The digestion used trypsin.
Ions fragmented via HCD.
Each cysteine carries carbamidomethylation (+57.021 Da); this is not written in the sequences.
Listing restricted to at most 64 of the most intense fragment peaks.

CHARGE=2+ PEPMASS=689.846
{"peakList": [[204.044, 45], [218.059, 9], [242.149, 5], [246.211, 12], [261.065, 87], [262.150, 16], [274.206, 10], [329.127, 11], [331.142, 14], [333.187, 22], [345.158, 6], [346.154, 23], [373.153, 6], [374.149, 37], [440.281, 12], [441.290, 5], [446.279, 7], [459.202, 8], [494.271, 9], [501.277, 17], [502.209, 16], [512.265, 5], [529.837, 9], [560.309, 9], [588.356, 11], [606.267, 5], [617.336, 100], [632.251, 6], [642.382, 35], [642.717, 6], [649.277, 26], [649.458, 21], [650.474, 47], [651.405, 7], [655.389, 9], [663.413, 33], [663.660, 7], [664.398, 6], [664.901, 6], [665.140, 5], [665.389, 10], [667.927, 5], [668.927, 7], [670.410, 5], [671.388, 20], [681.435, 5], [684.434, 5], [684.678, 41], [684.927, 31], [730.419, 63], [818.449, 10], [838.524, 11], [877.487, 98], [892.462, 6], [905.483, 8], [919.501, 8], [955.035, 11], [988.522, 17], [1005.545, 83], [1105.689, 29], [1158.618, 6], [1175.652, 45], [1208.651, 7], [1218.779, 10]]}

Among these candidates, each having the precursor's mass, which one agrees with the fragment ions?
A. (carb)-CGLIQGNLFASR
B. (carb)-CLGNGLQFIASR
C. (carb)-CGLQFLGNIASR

C; (carb)-CGLQFLGNIASR. The matched b and y ions number 8 for A, 7 for B and 13 for C.

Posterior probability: 0.99
Fragment annotation: 204.044 b1, 242.149 int. LQ, 261.065 b2, 262.150 y2, 333.187 y3, 346.154 a3, 374.149 b3, 494.271 y9-H2O++, 502.209 b4, 560.309 y5, 617.336 y6, 632.251 b5-NH3, 649.277 b5, 730.419 y7, 877.487 y8, 988.522 y9-NH3, 1005.545 y9, 1158.618 y11-NH3, 1175.652 y11